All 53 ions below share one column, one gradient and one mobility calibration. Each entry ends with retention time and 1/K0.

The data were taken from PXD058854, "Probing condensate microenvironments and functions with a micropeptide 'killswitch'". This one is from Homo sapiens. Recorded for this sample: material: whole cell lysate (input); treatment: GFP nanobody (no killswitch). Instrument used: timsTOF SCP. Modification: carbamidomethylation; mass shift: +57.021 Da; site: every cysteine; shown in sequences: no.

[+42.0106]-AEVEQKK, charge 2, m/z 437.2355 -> 1/K0 0.795, RT 11.3 min
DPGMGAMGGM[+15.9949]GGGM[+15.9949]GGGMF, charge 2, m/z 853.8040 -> 1/K0 1.053, RT 39.1 min
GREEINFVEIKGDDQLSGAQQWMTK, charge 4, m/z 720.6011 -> 1/K0 0.961, RT 41.5 min
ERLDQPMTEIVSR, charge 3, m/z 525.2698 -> 1/K0 0.751, RT 30.3 min
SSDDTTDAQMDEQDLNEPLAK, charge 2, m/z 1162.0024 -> 1/K0 1.235, RT 29.3 min
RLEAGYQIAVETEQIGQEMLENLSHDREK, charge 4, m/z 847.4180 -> 1/K0 1.027, RT 60.7 min
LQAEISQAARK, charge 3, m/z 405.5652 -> 1/K0 0.718, RT 15.2 min
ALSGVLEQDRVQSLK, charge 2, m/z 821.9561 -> 1/K0 1.109, RT 30.7 min
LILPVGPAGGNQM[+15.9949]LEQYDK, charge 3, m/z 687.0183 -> 1/K0 0.873, RT 42.0 min
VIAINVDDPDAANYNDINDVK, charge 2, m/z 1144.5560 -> 1/K0 1.255, RT 39.5 min
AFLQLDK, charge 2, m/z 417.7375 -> 1/K0 0.756, RT 31.3 min
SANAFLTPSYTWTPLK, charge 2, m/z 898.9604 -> 1/K0 1.120, RT 49.2 min
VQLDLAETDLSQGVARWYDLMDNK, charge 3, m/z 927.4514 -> 1/K0 1.035, RT 59.5 min
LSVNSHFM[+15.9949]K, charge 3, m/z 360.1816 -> 1/K0 0.671, RT 22.9 min
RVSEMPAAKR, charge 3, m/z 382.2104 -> 1/K0 0.713, RT 11.2 min
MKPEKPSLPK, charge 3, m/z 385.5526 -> 1/K0 0.749, RT 15.3 min
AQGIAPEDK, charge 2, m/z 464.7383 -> 1/K0 0.806, RT 12.4 min
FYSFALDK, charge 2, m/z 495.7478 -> 1/K0 0.827, RT 36.5 min
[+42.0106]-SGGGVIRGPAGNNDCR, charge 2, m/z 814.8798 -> 1/K0 1.061, RT 18.1 min
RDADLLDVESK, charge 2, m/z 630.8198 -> 1/K0 0.943, RT 25.1 min
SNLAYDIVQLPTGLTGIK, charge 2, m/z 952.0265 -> 1/K0 1.182, RT 55.8 min
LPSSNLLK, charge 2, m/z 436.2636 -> 1/K0 0.777, RT 27.0 min
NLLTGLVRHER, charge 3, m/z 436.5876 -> 1/K0 0.744, RT 30.0 min
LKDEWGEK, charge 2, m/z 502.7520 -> 1/K0 0.832, RT 14.8 min
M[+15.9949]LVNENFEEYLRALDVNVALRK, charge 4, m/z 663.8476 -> 1/K0 0.890, RT 54.3 min
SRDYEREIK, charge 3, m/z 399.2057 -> 1/K0 0.707, RT 11.7 min
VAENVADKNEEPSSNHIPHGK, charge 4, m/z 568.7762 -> 1/K0 0.814, RT 13.7 min
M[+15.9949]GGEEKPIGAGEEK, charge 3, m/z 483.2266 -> 1/K0 0.810, RT 11.6 min
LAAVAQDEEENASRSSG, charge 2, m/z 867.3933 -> 1/K0 1.056, RT 16.9 min
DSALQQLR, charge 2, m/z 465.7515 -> 1/K0 0.799, RT 21.7 min
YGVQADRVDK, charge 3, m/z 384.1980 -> 1/K0 0.704, RT 13.4 min
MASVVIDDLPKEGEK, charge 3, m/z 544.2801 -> 1/K0 0.847, RT 32.3 min
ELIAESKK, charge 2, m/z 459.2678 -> 1/K0 0.814, RT 12.2 min
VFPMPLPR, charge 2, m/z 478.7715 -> 1/K0 0.810, RT 40.5 min
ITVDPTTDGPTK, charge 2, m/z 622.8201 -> 1/K0 0.913, RT 20.2 min
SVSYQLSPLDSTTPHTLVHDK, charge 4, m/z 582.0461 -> 1/K0 0.837, RT 33.9 min
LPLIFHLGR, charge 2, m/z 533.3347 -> 1/K0 0.882, RT 39.7 min
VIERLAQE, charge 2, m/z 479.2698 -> 1/K0 0.826, RT 18.5 min
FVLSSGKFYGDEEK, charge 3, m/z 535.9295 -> 1/K0 0.815, RT 30.7 min
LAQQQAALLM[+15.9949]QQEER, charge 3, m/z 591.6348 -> 1/K0 0.897, RT 32.0 min
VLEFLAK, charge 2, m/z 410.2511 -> 1/K0 0.759, RT 35.6 min
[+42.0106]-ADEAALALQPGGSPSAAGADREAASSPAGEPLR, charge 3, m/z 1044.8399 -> 1/K0 1.218, RT 39.5 min
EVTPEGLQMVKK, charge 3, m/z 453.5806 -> 1/K0 0.781, RT 25.1 min
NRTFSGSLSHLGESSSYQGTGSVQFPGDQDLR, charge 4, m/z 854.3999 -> 1/K0 0.901, RT 37.7 min
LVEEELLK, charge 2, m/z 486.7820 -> 1/K0 0.835, RT 30.8 min
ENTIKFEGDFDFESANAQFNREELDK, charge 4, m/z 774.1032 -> 1/K0 0.978, RT 42.1 min
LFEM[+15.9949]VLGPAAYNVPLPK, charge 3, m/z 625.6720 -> 1/K0 0.919, RT 51.7 min
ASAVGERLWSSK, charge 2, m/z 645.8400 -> 1/K0 0.972, RT 23.4 min
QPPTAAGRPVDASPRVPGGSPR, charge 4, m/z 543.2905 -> 1/K0 0.917, RT 19.0 min
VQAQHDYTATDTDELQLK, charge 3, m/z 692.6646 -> 1/K0 0.890, RT 26.8 min
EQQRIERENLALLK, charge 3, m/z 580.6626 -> 1/K0 0.842, RT 26.2 min
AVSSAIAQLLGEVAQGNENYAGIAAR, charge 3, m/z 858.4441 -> 1/K0 1.070, RT 60.8 min
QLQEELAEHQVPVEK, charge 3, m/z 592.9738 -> 1/K0 0.906, RT 27.1 min